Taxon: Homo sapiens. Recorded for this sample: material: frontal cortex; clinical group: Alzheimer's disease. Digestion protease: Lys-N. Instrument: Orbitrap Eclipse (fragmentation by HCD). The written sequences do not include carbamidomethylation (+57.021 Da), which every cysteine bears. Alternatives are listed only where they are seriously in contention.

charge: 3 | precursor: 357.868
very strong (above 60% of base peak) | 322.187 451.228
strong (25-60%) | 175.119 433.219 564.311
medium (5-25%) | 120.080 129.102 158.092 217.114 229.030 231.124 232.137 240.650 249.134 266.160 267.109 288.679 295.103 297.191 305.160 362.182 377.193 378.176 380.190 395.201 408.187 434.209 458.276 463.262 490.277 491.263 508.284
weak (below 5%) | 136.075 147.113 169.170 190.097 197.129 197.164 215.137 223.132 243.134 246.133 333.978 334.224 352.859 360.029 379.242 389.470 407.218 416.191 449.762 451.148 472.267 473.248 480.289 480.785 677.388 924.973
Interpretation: KHELIEFR (prob. 99%)
Elemental formula: C49H78N14O13
Calculated mass: 1070.5873 Da
Intensity explained: 67%
Backbone bonds with an ion: 6 of 7
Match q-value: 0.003
Protein match: Clathrin heavy chain 1 (CLTC, Q00610)
Neutral mass: 1070.582 Da
Residues whose order the peaks leave open: K1-H2
Peak annotations:
120.08,immonium F
158.09,y1-NH3
175.12,y1
215.14,internal EL-CO
217.11,y3-H2O 2+
243.13,internal EL
246.13,b4-NH3 2+
249.13,b2-NH3
266.16,b2
267.11,internal HE
305.16,y2-NH3
322.19,y2
362.18,internal HEL-H2O
377.19,b3-H2O
378.18,b3-NH3
380.19,internal HEL
395.20,b3
433.22,y3-H2O
451.23,y3
480.29,a4
490.28,b4-H2O
491.26,b4-NH3
508.28,b4
564.31,y4
677.39,y5